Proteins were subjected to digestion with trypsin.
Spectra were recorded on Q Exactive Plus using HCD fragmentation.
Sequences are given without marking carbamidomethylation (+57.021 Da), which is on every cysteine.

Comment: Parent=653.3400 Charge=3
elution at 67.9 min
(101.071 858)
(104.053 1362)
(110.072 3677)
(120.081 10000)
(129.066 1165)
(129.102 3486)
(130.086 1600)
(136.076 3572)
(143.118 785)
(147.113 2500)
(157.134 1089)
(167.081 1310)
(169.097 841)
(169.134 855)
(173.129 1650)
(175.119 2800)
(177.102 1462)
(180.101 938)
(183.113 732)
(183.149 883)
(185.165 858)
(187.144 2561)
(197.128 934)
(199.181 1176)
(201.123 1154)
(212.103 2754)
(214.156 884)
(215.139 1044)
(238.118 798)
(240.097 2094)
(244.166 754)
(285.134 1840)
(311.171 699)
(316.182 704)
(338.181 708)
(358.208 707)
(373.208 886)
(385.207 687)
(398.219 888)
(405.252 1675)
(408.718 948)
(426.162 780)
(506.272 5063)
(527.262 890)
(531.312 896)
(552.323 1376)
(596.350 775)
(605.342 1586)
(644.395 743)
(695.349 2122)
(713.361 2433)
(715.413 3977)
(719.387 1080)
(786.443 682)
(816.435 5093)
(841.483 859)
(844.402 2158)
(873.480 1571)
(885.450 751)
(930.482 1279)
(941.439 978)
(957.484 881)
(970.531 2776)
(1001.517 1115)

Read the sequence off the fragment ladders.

Precursor: m/z 653.3400; charge: 3+; neutral mass: 1956.998 Da.

The y series goes from the C-terminus, and its starting value is water plus a proton (19.018):
y1 175.119: +156.101 = R
y2 338.181: +163.062 = Y
y4 506.272: +168.091 = a gap that may be A + P (this step gives no order)
y5 605.342: +99.070 = V
y6 719.387: +114.045 = N
y7 816.435: +97.048 = P
y8 930.482: +114.047 = N
y9 1001.517: +71.035 = A
Remaining mass between the last y ion and MH+: 956.49 = a gap (residues unknown)

Reading from the N-terminal end, the b series starts at a proton (1.007):
b2 285.134: +284.127 = a gap that may be F + H (this step gives no order)
b3 398.219: +113.085 = L/I
b4 527.262: +129.043 = E
b ion 713.361: +186.099 = a gap that may be W, or S + V (this step gives no order)
b ion 844.402: +131.041 = M
b ion 957.484: +113.082 = L/I

So far the sequence reads (284.127 Da)LE(186.099 Da)MLANPNV(168.091 Da)YR, with masses in place of the unread parts. L stands for leucine or isoleucine, which have the same mass.

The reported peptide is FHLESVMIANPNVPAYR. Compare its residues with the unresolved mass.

FH weighs 284.127, for the gap of 284.127.
SV weighs 186.100, for the gap of 186.099.
PA weighs 168.090, for the gap of 168.091.
Calculated mass 1956.988 Da; observed 1956.998 Da.

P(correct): 0.90
Matched peaks: 175.119: y1, 338.181: y2, 506.272: y4, 605.342: y5, 719.387: y6, 816.435: y7, 408.718: y7^2, 930.482: y8, 1001.517: y9, 285.134: b2, 398.219: b3, 527.262: b4, 713.361: b6, 844.402: b7, 957.484: b8, 695.349: b6-H2O, 169.097: internal PA, 169.134: internal VP-CO, 197.128: internal VP, 212.103: internal NP, 311.171: internal PNV, 104.053: imm M, 110.072: imm H, 120.081: imm F, 136.076: imm Y
Probably co-isolated: LSHVPPPLFPSAPATLASR [z=3] - 201.123: b2, 715.413: y7, 786.443: y8, 873.480: y9, 970.531: y10